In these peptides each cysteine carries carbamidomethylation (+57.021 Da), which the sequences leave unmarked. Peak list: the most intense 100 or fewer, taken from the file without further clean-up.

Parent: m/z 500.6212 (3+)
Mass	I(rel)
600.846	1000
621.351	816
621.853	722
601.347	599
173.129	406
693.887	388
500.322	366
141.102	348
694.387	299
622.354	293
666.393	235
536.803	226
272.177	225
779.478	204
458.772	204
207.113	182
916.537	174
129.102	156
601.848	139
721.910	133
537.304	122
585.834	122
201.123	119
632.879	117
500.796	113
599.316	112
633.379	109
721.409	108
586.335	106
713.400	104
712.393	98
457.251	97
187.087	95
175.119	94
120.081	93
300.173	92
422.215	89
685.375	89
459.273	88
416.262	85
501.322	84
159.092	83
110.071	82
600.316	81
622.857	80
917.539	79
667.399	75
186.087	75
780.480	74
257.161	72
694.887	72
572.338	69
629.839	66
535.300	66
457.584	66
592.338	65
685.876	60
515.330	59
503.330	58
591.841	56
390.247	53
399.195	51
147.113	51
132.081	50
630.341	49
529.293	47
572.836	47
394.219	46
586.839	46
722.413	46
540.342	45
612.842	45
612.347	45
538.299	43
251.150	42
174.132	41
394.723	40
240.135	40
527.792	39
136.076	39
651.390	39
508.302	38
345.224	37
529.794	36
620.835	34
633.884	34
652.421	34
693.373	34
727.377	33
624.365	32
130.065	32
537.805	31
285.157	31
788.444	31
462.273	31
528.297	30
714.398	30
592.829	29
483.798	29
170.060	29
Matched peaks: 147.113 -> y1 +K, 390.247 -> y3 +SR, 503.330 -> y4 +L, 666.393 -> y5 +Y, 779.478 -> y6 +L, 916.537 -> y7 +H, 458.772 -> y7^2, 508.302 -> y8^2 +V, 572.338 -> y10^2 +AG, 600.846 -> y11^2 +G, 693.887 -> y12^2 +W, 300.173 -> b2 +LW, 129.102 -> y1-H2O, 591.841 -> y11-H2O^2, 592.338 -> y11-NH3^2, 685.375 -> y12-NH3^2, 272.177 -> a2, 186.087 -> int(GAG), 285.157 -> int(GAGV), 110.071 -> Imm-H, 136.076 -> Imm-Y, 159.092 -> Imm-W, 459.273 -> y7^2 isotope, 572.836 -> y10^2 isotope, 601.347 -> y11^2 isotope, 601.848 -> y11^2 2nd isotope, 667.399 -> y5 isotope, 685.876 -> y12-NH3^2 isotope, 694.387 -> y12^2 isotope, 694.887 -> y12^2 2nd isotope, 780.480 -> y6 isotope, 917.539 -> y7 isotope
Proposed peptide: LWGAGVHLYLSRK (confidence 99%)
Elemental formula: C71H110N20O16; Theoretical neutral mass: 1498.8409 Da; Mass error: +0.6 ppm; Intensity explained: 41%; Measured neutral mass: 1498.842 Da

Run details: Experimental condition: run type: standard. Fragmentation = HCD. The sample consists of synthetic peptides.